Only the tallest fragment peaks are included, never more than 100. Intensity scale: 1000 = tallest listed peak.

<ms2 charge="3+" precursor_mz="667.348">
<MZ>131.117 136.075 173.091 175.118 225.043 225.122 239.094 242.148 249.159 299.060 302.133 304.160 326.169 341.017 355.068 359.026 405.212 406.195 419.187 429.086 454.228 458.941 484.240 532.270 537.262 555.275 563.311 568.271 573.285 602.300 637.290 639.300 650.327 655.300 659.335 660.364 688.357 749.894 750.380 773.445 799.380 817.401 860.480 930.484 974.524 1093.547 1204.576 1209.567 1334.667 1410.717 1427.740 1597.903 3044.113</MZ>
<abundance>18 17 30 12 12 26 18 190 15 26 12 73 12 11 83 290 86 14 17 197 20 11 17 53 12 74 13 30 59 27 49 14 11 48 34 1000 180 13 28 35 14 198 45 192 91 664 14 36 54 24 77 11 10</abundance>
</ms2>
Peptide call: TAESLAPEVQNSIPSSLTR
Certainty: almost certain, 99%
Chemical formula: C84H142N24O32 | Calculated monoisotopic mass: 1999.0222 Da | Intensity explained: 39% | Backbone bonds with an ion: 11 of 18 | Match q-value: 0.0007 | Neutral mass: 1999.022 Da | Cleavage: one end was not made by the enzyme
Annotated peaks:
y1+	175.118
y5+	563.311
y6+	660.364
y7+	773.445
y8+	860.480
y9+	974.524
y13+	1427.740
y14++	749.894
b2+	173.091
b3+	302.133
b6+	573.285
b8+	799.380
y13-NH3+	1410.717
b5-H2O+	484.240
b6-H2O+	555.275
b12-H2O+	1209.567
PEV internal	326.169
PEVQ internal	454.228
PEVQN internal	568.271
PEVQNS internal	655.300

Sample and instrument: The specimen is from Arabidopsis thaliana. Recorded for this sample: strain: Col-0; extract: anti-YFP co-immunoprecipitate. Digestion of the proteins employed trypsin. Source instrument: Q Exactive. Where isotope peaks gave a fragment's charge, it was converted to its singly charged m/z.